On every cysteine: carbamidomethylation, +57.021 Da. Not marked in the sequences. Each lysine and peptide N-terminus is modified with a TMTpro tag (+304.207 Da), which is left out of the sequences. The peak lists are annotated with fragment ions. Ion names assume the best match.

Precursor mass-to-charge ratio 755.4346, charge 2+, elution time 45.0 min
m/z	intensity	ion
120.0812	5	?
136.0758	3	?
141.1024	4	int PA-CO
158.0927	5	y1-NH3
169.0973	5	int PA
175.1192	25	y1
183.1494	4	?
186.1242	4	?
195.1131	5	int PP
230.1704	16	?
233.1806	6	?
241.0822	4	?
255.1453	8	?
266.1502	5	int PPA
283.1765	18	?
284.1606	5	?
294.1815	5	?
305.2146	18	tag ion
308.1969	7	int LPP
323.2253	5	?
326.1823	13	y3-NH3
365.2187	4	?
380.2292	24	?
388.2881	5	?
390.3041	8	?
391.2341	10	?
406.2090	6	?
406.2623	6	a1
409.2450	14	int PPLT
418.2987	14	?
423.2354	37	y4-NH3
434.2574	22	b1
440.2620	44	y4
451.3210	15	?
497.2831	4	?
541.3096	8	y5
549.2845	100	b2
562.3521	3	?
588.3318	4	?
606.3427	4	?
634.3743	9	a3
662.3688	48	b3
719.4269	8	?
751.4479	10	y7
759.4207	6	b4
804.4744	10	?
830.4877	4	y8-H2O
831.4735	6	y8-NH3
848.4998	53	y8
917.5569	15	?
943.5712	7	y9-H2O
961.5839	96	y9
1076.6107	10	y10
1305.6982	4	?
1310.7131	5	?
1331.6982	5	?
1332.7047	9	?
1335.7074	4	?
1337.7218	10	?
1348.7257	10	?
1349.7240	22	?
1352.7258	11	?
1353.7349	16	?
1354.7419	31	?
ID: EDLPPLTPPAR (confidence 99%)
Calculated mass: 1508.8523 Da
Share of listed intensity explained: 62%
Backbone bonds with an ion: 7 of 10
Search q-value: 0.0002
Protein match: Tankyrase 1 binding protein 1 (Tnks1bp1, D3ZF26)
Location: 120-130
Taxon: Rattus norvegicus
Residues whose order the peaks leave open: P5-L6, P8-A10

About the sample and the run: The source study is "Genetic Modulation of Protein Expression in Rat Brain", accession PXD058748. organism=Rattus norvegicus. The sample: material: whole brain. Proteolytic enzyme: trypsin. Instrument = Orbitrap Fusion; fragmentation = HCD.